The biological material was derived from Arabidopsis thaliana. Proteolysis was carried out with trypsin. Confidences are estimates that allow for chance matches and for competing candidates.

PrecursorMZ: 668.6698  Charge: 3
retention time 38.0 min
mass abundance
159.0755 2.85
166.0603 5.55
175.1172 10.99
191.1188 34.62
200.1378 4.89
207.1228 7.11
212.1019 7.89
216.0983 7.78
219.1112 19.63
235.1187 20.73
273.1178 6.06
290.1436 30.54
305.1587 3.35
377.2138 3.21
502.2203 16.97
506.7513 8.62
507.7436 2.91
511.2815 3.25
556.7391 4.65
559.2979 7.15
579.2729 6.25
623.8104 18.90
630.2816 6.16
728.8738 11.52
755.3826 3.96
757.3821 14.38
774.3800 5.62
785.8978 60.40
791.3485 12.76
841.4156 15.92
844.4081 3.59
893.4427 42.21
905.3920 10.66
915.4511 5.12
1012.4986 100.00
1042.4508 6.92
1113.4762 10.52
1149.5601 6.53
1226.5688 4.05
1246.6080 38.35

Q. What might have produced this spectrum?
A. AFSQGGPLPHPATIQPDDR
Probability: 0.99

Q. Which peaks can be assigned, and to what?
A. 1012.4986 = y9 | 785.8978 = y15++ | 893.4427 = y17++ | 1246.6080 = y11 | 191.1188 = a2 | 290.1436 = y2 | 235.1187 = int PH | 219.1112 = b2 | 623.8104 = y11++ | 502.2203 = y4 | 841.4156 = y16-NH3++ | 757.3821 = y14++ | 728.8738 = y13++ | 175.1172 = y1 | 506.7513 = y9++ | 212.1019 = int GGP | 207.1228 = int PH-CO | 1149.5601 = y10 | 630.2816 = y5 | 273.1178 = y2-NH3 | 915.4511 = y8 | 844.4081 = y7 | 511.2815 = int PATIQ
Likely co-fragmented peptide: ASGDYAIVIAHNPDSDTTR (3+, m/z 668.32): 159.0755 = b2 | 216.0983 = b3 | 377.2138 = y3 | 579.2729 = y5 | 791.3485 = y7 | 905.3920 = y8 | 1042.4508 = y9 | 1113.4762 = y10 | 1226.5688 = y11